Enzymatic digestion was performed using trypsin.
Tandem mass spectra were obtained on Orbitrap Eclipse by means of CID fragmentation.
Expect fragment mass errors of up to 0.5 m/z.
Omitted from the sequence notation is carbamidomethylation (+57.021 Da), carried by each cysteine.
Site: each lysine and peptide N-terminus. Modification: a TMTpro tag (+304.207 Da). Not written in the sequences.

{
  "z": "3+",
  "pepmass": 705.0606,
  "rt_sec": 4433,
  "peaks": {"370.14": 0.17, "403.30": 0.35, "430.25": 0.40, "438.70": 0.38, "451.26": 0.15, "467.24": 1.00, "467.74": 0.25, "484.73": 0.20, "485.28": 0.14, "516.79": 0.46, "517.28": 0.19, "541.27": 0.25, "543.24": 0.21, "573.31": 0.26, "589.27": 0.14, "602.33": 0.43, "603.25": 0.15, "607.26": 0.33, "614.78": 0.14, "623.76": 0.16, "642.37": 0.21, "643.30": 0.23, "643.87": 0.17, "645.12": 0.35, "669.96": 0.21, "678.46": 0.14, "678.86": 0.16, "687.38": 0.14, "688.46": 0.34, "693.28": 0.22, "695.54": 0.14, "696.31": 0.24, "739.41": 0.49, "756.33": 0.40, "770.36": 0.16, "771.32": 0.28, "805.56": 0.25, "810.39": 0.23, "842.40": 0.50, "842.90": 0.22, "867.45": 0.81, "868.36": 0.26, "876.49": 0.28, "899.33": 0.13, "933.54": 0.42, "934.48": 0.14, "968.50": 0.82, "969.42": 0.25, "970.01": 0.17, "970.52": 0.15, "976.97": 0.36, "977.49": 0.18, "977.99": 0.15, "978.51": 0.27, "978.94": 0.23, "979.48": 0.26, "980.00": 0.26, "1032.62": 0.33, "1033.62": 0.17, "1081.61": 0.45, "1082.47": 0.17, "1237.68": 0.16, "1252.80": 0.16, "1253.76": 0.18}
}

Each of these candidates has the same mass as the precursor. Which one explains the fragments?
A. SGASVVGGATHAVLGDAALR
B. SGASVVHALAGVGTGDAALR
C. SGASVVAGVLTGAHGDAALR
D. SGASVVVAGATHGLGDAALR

(C)
Matches (b and y ions) = 8 for A, 7 for B, 19 for C and 10 for D.

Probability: 99%
Assigned peaks: 430.25 y4, 602.33 y6 +GD, 739.41 y7 +H, 810.39 y8 +A, 867.45 y9 +G, 968.50 y10 +T, 484.73 y10(2+), 1081.61 y11 +L, 541.27 y11(2+), 1237.68 y13 +GV, 607.26 b4, 805.56 b6 +VV, 876.49 b7 +A, 933.54 b8 +G, 1032.62 b9 +V, 573.31 b10(2+) +L, 756.33 b14(2+), 842.40 b16(2+) +GD, 970.01 b19(2+) +AAL, 678.86 b13-18(2+), 678.46 a5, 603.25 y6 iso1, 868.36 y9 iso1, 934.48 b8 iso1, 969.42 y10 iso1, 1033.62 b9 iso1, 1082.47 y11 iso1